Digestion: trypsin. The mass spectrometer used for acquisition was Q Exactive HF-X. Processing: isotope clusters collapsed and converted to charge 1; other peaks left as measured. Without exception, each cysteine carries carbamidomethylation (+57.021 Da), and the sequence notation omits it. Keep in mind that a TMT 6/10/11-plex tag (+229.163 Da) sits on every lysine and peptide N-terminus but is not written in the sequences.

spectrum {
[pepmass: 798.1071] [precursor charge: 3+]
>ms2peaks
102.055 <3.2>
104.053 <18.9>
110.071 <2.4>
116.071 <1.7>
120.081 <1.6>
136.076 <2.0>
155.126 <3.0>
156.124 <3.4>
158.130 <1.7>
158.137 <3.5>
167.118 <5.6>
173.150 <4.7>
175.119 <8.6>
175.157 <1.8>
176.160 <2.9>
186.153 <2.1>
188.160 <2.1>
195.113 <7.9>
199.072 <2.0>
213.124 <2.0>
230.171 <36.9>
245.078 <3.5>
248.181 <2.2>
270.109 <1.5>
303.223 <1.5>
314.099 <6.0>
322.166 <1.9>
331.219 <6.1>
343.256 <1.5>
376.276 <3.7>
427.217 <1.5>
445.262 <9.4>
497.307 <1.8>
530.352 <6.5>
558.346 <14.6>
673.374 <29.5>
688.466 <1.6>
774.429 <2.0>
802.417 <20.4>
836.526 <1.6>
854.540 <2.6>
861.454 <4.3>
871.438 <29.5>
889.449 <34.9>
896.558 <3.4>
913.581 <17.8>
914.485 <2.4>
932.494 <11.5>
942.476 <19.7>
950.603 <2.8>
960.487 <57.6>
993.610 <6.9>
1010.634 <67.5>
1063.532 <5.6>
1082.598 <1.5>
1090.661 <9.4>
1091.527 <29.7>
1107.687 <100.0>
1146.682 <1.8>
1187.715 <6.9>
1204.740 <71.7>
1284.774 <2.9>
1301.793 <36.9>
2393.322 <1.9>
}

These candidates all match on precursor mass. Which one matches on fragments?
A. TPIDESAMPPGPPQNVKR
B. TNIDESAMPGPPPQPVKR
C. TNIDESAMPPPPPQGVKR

Option C. Matched fragment ions of the b and y series: 2 for A, 11 for B and 15 for C.

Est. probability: 99%
Fragment matches: {"y8": 1107.687, "y9": 1204.740, "y7": 1010.634, "b7": 960.487, "y10": 1301.793, "intact tag": 230.171, "b6": 889.449, "b8": 1091.527, "b4": 673.374, "b6-H2O": 871.438, "b5": 802.417, "b7-H2O": 942.476, "imm. M": 104.053, "y6": 913.581, "b3": 558.346, "a7": 932.494, "y8-NH3": 1090.661, "b2": 445.262, "y1": 175.119, "PP internal": 195.113, "y7-NH3": 993.610, "y9-NH3": 1187.715, "a3": 530.352, "b1": 331.219, "PP-CO internal": 167.118, "a8": 1063.532, "a6": 861.454, "DE internal": 245.078, "y6-NH3": 896.558, "imm. E": 102.055, "y10-NH3": 1284.774, "y7-NH3^2": 497.307, "y4": 688.466, "PPQGVK internal": 836.526, "a1": 303.223}